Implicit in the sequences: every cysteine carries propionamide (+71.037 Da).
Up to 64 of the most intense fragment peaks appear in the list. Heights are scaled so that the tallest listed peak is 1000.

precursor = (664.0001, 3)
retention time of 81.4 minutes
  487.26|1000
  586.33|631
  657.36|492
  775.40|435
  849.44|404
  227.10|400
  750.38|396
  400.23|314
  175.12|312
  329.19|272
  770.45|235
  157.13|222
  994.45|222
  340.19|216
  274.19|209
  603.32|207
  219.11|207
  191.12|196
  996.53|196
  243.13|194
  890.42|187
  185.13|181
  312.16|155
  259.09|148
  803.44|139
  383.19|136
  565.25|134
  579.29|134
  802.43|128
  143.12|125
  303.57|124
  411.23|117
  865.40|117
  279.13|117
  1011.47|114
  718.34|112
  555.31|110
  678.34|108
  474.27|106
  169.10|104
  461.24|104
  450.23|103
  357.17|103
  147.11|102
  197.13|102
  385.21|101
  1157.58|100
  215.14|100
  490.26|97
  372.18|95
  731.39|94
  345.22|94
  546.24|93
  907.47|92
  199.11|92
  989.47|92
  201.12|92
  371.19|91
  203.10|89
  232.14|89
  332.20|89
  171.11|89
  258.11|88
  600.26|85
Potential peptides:
1. AFLEEFGAEPELAVSAPGR - 0.99
Chemical formula: C90H136N22O29 | Error: -3.0 ppm | Intensity explained: 56% | Bond coverage: 13 of 18 | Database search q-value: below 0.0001 | Source protein: Galactokinase (GALK1, A6H768) | Position in protein: 19-37 | Protein's organism: Bos taurus | Precursor neutral mass: 1988.978 Da
Ions assigned: 175.12 (y1), 232.14 (y2), 329.19 (y3), 400.23 (y4), 487.26 (y5), 586.33 (y6), 657.36 (y7), 770.45 (y8), 996.53 (y10), 219.11 (b2), 332.20 (b3), 461.24 (b4), 865.40 (b8), 994.45 (b9), 312.16 (y3-NH3), 490.26 (y10-NH3²⁺), 191.12 (a2), 143.12 (int. AV-CO), 169.10 (int. AP), 171.11 (int. AV), 199.11 (int. EP-CO), 215.14 (int. LE-CO), 227.10 (int. EP), 243.13 (int. LE), 258.11 (int. GAE), 259.09 (int. EE), 340.19 (int. PEL), 372.18 (int. LEE), 411.23 (int. PELA)
Probable second peptide in the scan: AIAELGIYPAVDPLDSTSR, 3+, precursor 663.35. Ions: 185.13 (b2), 385.21 (b4), 555.31 (b6), 565.25 (y5), 678.34 (y6), 775.40 (y7), 890.42 (y8), 1157.58 (y11)

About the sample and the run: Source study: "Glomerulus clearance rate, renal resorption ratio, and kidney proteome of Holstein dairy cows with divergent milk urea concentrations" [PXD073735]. Source species: Bos taurus. Conditions of this sample: strain: German Holstein; material: kidney cortex and medulla; medium: total mixed ration, 15% crude protein. The protease here was trypsin. For these measurements the instrument was Q Exactive HF.